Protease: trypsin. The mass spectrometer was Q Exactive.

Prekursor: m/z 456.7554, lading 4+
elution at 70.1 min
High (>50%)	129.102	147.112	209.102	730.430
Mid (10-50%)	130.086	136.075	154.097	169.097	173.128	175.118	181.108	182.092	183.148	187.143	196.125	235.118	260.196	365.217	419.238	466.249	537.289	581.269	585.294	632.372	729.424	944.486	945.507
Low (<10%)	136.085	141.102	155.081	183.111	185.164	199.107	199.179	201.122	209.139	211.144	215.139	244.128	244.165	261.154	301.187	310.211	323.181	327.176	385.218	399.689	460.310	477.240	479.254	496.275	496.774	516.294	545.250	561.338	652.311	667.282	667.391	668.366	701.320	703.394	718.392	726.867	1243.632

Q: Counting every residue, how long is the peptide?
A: Residue count: 16.

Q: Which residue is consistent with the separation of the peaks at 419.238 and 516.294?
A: Taking the difference yields 97.056, in agreement with proline (P), residue mass 97.053.

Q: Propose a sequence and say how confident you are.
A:
- HAPIPHVKPEEESILK (prob. 99%)

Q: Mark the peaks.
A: 147.112 = y1; 260.196 = y2; 187.143 = y3++; 460.310 = y4; 718.392 = y6; 944.486 = y8; 703.394 = y12++; 209.102 = b2; 419.238 = b4; 516.294 = b5; 327.176 = b6++; 129.102 = y1-H2O; 130.086 = y1-NH3; 181.108 = a2

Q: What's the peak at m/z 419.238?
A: m/z 419.238 is labelled b4, which refers to the first 4 residues (HAPI), charge 1+.

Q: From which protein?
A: Ubiquitin ligase-binding protein BUL1 (BUL1, P48524), residues 264 to 279.

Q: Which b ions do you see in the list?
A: b2, b4, b5 and b6.

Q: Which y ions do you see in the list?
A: y1, y2, y3, y4, y6, y8 and y12.